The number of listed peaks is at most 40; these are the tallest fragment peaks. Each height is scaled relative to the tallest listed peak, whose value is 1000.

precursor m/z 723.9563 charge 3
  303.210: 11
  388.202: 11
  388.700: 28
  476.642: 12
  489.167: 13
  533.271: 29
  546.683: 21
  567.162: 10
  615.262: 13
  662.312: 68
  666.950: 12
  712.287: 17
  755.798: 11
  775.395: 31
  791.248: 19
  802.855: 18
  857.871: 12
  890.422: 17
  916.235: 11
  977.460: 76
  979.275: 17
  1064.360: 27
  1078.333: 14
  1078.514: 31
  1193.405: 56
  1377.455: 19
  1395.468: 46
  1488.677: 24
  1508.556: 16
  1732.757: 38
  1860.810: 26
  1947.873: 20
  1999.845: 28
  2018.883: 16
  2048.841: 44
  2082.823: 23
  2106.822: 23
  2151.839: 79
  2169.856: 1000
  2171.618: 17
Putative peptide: C(cys)SQEDHC(cam)LTSDLEDDRK (good)
Calculated mass: 2168.8409 Da | Precursor error: +2.8 ppm | Share of listed intensity explained: 79% | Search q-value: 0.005 | Source protein: LIM and cysteine-rich domains protein 1 (LMCD1, Q9NZU5) | Residues: 52-68 | Species: Homo sapiens | Order not shown by the fragments: H6-C7, R16-K17
Marked peaks: y2 at 303.210, y4 at 533.271, y5 at 662.312, y6 at 775.395, y6++ at 388.202, y7 at 890.422, y8 at 977.460, y9 at 1078.514, y12 at 1488.677, y14 at 1732.757, y15 at 1860.810, y16 at 1947.873, b4 at 567.162, b7 at 979.275, b8++ at 546.683, b9 at 1193.405, b11 at 1395.468, b12 at 1508.556, y14-H2O++ at 857.871, b11-H2O at 1377.455, precursor at 2169.856

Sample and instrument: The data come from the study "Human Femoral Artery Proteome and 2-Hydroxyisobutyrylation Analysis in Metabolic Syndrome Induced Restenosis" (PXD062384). The sample was obtained from Homo sapiens. The proteins underwent trypsin digestion. Spectrometer: timsTOF Pro. Charge deconvolution was applied to those fragments whose charge was readable.